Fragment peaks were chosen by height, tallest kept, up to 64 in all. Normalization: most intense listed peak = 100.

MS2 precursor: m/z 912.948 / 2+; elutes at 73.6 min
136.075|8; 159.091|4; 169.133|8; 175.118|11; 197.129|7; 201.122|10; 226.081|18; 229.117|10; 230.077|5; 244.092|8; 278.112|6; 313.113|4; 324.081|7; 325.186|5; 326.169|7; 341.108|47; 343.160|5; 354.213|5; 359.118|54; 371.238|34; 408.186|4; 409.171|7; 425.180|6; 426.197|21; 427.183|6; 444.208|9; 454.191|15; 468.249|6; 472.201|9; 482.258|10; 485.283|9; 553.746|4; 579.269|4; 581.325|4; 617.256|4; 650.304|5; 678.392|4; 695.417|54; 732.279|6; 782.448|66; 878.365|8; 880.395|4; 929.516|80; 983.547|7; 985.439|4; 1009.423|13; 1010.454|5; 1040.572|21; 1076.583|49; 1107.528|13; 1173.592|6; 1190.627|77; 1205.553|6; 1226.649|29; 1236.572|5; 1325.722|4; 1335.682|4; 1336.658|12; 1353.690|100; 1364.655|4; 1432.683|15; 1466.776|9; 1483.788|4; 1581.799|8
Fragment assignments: 175.118 y1; 371.238 y3; 485.283 y4; 695.417 y6; 782.448 y7; 929.516 y8; 1076.583 y9; 1190.627 y10; 1353.690 y11; 1466.776 y12; 1581.799 y13; 244.092 b2; 359.118 b3; 472.201 b4; 354.213 y3-NH3; 468.249 y4-NH3; 678.392 y6-NH3; 1173.592 y10-NH3; 1335.682 y11-H2O; 1336.658 y11-NH3; 226.081 b2-H2O; 341.108 b3-H2O; 454.191 b4-H2O; 617.256 b5-H2O; 732.279 b6-NH3; 878.365 b7-H2O; 444.208 a4; 169.133 int. PV-CO; 197.129 int. PV; 201.122 int. DI-CO; 229.117 int. DI; 230.077 int. ND; 278.112 int. YN; 325.186 int. PLN; 343.160 int. NDI; 425.180 int. YNF; 136.075 Imm-Y
Proposed peptide: ENDIYNFFSPLNPVR, secure, 99%
Molecular formula: C84H121N21O25 | Monoisotopic mass: 1823.8842 Da | Backbone bonds with an ion: 11 of 14

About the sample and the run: The sample was sourced from Homo sapiens. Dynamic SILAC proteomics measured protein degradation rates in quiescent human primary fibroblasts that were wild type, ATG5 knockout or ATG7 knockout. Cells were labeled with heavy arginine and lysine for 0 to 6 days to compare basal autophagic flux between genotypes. Conditions of this sample: strain: HCA2-hTert; material: primary fibroblasts; genotype: wild type; treatment: heavy SILAC labeling (13C6 Arg, 13C6 Lys); time: 4 days of labeling; medium: SILAC MEM with 15% dialyzed FBS; setting: confluent quiescent culture; fraction: 6. Fragmentation = HCD.